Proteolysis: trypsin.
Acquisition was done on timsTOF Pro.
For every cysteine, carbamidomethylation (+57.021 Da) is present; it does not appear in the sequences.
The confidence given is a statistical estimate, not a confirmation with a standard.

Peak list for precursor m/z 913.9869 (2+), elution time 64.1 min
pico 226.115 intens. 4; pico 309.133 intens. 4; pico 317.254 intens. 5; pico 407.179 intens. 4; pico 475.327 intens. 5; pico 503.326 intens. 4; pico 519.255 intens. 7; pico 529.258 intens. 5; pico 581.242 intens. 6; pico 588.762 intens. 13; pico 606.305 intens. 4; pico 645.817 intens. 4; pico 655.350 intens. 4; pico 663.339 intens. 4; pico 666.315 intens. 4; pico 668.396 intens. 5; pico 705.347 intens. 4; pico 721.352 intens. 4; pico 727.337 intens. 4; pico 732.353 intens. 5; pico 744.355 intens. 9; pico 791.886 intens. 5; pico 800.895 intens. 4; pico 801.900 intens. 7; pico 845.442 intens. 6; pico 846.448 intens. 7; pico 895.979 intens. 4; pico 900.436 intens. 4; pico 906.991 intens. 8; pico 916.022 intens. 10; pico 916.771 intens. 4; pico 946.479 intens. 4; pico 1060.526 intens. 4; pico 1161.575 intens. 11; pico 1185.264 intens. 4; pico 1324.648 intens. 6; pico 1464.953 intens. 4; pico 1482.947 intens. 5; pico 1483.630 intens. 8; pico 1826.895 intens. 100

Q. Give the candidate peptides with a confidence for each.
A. LLIYYTNTLQSGTPSR, 99%

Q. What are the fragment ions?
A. y7+ 732.353, y8+ 845.442, y9+ 946.479, y10+ 1060.526, y11+ 1161.575, y12+ 1324.648, y13++ 744.355, y14++ 800.895, b4+ 503.326, y14-H2O++ 791.886, a4+ 475.327

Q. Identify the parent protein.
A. Ig-like domain-containing protein (A0A8C1IMQ8, Cyprinus carpio), residues 75 to 90 (shared; other genes: 1).

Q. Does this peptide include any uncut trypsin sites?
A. None.

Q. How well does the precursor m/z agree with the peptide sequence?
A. Calc. m/z 913.9860, error +1.0 ppm.

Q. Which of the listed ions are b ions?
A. b4.